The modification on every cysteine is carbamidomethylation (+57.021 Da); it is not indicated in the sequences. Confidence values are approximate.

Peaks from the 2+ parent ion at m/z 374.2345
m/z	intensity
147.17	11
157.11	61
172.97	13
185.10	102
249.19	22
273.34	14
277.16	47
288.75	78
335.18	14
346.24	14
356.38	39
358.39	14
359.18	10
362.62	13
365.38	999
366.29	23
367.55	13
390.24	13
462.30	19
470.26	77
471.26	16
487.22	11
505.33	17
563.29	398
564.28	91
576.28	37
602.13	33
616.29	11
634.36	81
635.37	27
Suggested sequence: IATTLTK
ID confidence: 50%
Other possibilities: LATTLTK (50%)
These differ only by I and L, which have the same mass.
What each peak is, taking the likeliest candidate:
ion	m/z
a2	157.11
b2	185.10
parent-H2O²⁺	365.38
y5	563.29
y5 iso1	564.28
y6	634.36
y6 iso1	635.37

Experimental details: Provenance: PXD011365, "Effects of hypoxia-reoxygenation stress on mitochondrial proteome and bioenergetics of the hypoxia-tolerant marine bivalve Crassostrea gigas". This one is from Magallana gigas. The sample: material: gill mitochondria; extract: phosphoprotein-enriched mitochondrial proteins. The enzyme used for digestion was trypsin. MS2 resolution: low (0.5 m/z tolerance).